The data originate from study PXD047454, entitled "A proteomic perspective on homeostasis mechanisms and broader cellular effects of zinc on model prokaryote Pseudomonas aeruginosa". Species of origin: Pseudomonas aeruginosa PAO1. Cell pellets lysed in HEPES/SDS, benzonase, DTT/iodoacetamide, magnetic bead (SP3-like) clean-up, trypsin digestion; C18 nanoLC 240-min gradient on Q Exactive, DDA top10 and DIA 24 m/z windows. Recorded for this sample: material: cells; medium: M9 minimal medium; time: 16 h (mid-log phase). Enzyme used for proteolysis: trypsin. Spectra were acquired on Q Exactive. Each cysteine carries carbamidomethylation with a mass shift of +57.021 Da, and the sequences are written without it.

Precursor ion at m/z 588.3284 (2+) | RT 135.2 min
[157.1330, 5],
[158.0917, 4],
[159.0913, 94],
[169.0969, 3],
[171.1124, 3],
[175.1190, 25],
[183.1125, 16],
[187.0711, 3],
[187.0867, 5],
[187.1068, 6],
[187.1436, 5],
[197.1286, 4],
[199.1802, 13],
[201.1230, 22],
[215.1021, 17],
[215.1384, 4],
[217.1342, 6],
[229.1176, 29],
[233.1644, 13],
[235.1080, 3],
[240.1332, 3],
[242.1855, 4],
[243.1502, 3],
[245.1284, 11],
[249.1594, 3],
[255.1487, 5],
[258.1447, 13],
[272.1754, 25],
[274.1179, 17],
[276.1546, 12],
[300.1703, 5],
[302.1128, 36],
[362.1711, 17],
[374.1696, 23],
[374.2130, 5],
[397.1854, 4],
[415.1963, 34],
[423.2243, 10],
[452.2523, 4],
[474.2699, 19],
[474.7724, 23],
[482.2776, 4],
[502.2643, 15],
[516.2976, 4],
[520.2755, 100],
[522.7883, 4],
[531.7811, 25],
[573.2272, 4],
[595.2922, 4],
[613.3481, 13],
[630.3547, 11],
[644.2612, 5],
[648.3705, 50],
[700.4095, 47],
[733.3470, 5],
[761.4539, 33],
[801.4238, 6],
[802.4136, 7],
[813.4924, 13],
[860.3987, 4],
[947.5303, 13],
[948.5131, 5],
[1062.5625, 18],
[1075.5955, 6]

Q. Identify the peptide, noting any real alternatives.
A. IDWIKPFEK (confidence 99%)

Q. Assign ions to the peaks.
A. {"520.28": "y(4)+", "159.09": "imm(W)", "648.37": "y(5)+", "302.11": "int. DW", "415.20": "b(3)+", "761.45": "y(6)+", "229.12": "b(2)+", "531.78": "y(8)++", "272.18": "int. WI-CO", "374.17": "int. PFE", "201.12": "a(2)+", "474.27": "y(7)++", "1062.56": "y(8)+", "274.12": "int. DW-CO", "502.26": "y(4)-H2O+", "947.53": "y(7)+", "258.14": "y(2)-H2O+", "276.15": "y(2)+", "245.13": "int. PF", "630.35": "y(5)-H2O+", "423.22": "y(3)+", "217.13": "int. PF-CO", "300.17": "int. WI", "242.19": "int. IK", "397.19": "b(3)-H2O+"}